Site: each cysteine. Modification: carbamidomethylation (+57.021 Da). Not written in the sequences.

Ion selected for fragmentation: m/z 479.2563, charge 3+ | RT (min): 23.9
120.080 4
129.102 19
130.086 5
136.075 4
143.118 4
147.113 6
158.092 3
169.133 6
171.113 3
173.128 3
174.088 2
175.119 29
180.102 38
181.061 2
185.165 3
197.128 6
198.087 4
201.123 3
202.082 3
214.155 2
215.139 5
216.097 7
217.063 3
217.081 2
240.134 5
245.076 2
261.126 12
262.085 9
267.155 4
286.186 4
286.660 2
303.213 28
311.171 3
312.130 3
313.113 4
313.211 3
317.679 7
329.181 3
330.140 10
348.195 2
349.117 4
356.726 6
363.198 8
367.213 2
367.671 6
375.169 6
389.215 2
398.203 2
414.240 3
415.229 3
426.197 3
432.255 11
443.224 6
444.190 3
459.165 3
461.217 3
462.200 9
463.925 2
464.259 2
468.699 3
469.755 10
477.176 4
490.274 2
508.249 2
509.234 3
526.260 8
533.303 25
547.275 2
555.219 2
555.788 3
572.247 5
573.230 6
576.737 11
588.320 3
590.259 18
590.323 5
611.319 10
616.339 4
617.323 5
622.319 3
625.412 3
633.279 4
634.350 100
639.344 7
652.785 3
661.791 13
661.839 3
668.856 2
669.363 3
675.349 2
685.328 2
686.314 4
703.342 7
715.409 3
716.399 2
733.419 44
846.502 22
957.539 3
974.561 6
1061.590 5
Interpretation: LM[Oxidation]NSQLVTTEKR (0.99)
Calculated monoisotopic mass: 1434.7501 Da
Error: -2.1 ppm
Intensity explained: 67%
Source protein: Beta-galactoside alpha-2,6-sialyltransferase 1 (ST6GAL1, P15907)
Location: 231-242
Peaks accounted for: y1-NH3 (158.092), int. VT-CO (173.128), int. NS-CO (174.088), y1 (175.119), b2-CH4SO (197.128), int. SQ-H2O (198.087), int. VT (201.123), int. NS (202.082), int. SQ (216.097), b2 (261.126), int. M[Oxidation]N (262.085), y4(2+) (267.155), y2-NH3 (286.186), y2 (303.213), b3-CH4SO (311.171), int. NSQ-H2O (312.130), y5(2+) (317.679), int. SQL (329.181), int. NSQ (330.140), int. M[Oxidation]NS (349.117), y6(2+) (367.213), b3 (375.169), b4-CH4SO (398.203), y3-H2O (414.240), y3-NH3 (415.229), y3 (432.255), int. NSQL (443.224), b4-H2O (444.190), b4 (462.200), int. M[Oxidation]NSQ (477.176), b5-CH4SO (526.260), y4 (533.303), b5-H2O (572.247), b5-NH3 (573.230), y10(2+) (588.320), b5 (590.259), y5-H2O (616.339), y5-NH3 (617.323), b11-H2O(2+) (622.319), y5 (634.350), b6-CH4SO (639.344), y11(2+) (661.839), a6 (675.349), b6-H2O (685.328), b6-NH3 (686.314), b6 (703.342), y6-H2O (715.409), y6-NH3 (716.399), y6 (733.419), y7 (846.502), y8-NH3 (957.539), y8 (974.561), y9 (1061.590)

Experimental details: The sample originates from Homo sapiens. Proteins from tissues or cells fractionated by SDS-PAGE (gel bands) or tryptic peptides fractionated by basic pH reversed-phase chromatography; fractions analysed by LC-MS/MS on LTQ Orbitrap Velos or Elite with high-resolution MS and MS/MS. Sample details: clinical group: histologically normal; time: fetal; material: liver; extract: basic reversed-phase peptide fractionation; method: basic reversed-phase fractionation, LTQ Orbitrap Elite; fraction: 15. The peptides result from digestion with trypsin. The data were collected using HCD fragmentation.